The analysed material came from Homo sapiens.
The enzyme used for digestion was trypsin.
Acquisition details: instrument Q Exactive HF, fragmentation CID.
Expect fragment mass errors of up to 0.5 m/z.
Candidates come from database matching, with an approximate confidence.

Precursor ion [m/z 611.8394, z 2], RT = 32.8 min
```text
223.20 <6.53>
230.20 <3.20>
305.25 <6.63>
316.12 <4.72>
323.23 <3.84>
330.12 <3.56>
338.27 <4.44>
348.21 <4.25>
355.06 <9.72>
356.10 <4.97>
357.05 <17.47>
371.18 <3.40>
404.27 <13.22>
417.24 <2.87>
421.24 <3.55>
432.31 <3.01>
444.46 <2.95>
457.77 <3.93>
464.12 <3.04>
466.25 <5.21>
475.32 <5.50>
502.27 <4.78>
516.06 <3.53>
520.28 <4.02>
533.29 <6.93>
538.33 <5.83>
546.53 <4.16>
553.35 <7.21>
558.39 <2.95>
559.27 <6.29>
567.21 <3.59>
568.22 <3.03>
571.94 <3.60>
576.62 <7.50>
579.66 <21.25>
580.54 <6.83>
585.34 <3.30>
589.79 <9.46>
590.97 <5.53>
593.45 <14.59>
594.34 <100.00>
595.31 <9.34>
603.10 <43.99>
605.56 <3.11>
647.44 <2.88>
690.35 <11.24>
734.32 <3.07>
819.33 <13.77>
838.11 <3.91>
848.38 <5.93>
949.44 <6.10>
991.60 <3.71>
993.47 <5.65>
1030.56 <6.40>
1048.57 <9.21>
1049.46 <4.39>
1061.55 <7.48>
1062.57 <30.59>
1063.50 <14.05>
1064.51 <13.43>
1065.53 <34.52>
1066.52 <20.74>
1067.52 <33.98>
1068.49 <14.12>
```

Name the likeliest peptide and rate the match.
(tmtpro)-VENSNTVR, 99%

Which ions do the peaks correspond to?
y6 (690.35) | y7 (819.33) | b1 (404.27) | b2 (533.29) | b3 (647.44) | b4 (734.32) | b5 (848.38) | b6 (949.44) | b7 (1048.57) | y5-18 (558.39) | y5-17 (559.27) | b7-18 (1030.56) | precursor-18^2 (603.10) | b7 M+1 (1049.46)

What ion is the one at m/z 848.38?
At m/z 848.38 the ion is b5, which denotes the first 5 residues (VENSN), charge 1+.

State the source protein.
Zinc finger MYM-type protein 3 (ZMYM3, Q14202), residues 787 to 794.

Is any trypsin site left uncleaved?
There are none.